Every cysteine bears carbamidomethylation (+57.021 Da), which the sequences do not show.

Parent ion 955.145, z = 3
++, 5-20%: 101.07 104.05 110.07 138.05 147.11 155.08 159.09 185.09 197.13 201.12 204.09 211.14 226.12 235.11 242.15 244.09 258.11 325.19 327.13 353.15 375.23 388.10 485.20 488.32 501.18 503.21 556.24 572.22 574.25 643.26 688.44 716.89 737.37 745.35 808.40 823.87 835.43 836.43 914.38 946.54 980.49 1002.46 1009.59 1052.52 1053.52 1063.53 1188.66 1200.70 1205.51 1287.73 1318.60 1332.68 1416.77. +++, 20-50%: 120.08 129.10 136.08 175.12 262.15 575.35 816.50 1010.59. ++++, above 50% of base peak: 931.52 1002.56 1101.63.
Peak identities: 175.12 is y1, 262.15 is y2, 375.23 is y3, 488.32 is y4, 575.35 is y5, 688.44 is y6, 816.50 is y7, 931.52 is y8, 1002.56 is y9, 1101.63 is y10, 1200.70 is y11, 1287.73 is y12, 1416.77 is y13, 503.21 is b6, 574.25 is b7, 914.38 is b11, 1205.51 is b13, 1318.60 is b14, 485.20 is b6-H2O, 556.24 is b7-H2O, 155.08 is internal-GP, 201.12 is internal-IS, 242.15 is internal-QL, 244.09 is internal-DQ, 258.11 is internal-QE, 101.07 is immonium Q, 136.08 is immonium Y
Putative peptide: GSASEAAGGPEYQLQESVVADQISLLSR as its M+1 isotope - 0.90
Modifications: none
Formula: C121H196N34O46
From protein: Serine/threonine-protein kinase ULK1 (ULK1, O75385)
Position in protein: 865-892
Protein's organism: Homo sapiens

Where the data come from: The sample comes from Homo sapiens. Sample conditions: material: kidney tissue; method: LC-MS/MS, Q Exactive HF. Protein digestion was performed with trypsin. Fragmentation by HCD.